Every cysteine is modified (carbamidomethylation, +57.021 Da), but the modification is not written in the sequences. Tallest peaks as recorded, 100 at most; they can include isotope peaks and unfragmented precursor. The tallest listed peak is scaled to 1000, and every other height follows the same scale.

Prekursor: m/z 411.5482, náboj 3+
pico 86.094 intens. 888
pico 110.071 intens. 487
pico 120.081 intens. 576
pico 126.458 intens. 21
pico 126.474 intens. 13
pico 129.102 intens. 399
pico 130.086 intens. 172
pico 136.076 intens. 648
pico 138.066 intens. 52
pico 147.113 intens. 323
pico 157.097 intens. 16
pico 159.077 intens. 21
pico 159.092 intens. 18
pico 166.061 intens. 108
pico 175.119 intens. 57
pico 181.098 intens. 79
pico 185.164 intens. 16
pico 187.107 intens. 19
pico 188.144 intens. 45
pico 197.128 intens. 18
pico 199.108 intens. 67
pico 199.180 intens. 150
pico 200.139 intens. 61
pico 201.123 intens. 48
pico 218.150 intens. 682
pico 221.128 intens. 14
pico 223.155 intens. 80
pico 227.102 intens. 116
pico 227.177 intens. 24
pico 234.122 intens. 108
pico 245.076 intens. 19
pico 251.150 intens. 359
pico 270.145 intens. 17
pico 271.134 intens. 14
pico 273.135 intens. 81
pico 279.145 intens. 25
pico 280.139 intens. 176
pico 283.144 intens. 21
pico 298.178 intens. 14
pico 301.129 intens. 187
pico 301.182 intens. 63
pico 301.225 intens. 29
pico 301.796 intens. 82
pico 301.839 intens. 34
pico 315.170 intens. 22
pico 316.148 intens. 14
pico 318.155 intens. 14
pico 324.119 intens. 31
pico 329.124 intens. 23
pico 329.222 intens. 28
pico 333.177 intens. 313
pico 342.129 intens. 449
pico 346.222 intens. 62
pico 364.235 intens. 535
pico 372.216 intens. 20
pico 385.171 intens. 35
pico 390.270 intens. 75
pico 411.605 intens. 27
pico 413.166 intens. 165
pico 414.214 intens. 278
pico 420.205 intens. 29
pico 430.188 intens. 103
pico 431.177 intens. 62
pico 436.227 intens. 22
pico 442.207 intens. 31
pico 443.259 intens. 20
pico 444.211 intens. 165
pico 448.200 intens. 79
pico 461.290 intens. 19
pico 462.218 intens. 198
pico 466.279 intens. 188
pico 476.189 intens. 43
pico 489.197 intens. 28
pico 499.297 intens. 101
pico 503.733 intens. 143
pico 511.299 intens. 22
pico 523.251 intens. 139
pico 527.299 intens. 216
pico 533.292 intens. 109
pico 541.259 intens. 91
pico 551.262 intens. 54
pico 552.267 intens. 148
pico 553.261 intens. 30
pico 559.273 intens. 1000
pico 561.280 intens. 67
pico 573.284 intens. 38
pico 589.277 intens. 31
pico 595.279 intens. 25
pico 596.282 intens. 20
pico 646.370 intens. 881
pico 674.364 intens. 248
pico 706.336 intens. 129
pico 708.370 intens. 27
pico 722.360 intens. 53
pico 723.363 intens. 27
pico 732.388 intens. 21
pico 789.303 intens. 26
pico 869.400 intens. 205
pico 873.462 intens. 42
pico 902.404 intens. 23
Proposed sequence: LLHYFPEDAK
Estimated confidence: 99%
Mods: none
Formula: C59H85N13O16
Precursor error: -0.8 ppm
Intensity explained: 81%
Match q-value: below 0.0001
Protein match: Clavaminate synthase-like protein (SMACR_05800, A0A8S8ZLS0)
Location: 197-206
Taxon: Sordaria macrospora
Precursor neutral mass: 1231.623 Da
Identified fragments:
86.094	L/I immonium
110.071	H immonium
120.081	F immonium
129.102	y1-H2O
130.086	y1-NH3
136.076	Y immonium
147.113	y1
199.108	internal PE-CO
199.180	a2
200.139	y2-H2O
201.123	y2-NH3
218.150	y2
223.155	internal LH-CO
227.102	internal PE
227.177	b2
245.076	internal ED
251.150	internal LH
271.134	y5-H2O++
273.135	internal HY-CO
280.139	y5++
301.129	internal HY
315.170	y3-H2O
316.148	y3-NH3
324.119	internal PED-H2O
333.177	y3
342.129	internal PED
346.222	b3-H2O
364.235	b3
413.166	internal PEDA
414.214	internal LHY
444.211	y4-H2O
448.200	internal HYF
462.218	y4
489.197	internal FPED
503.733	y8++
527.299	b4
541.259	y5-H2O
559.273	y5
561.280	internal LHYF
646.370	a5
674.364	b5
706.336	y6
869.400	y7

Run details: The sample material stems from Sordaria macrospora. Recorded for this sample: strain: R19027 (wild type); genotype: wild type; genome: PRJNA391581; material: mycelium; time: 7 days; medium: BMM liquid medium; method: trypsin digestion, pH 8. The proteins had been digested by trypsin.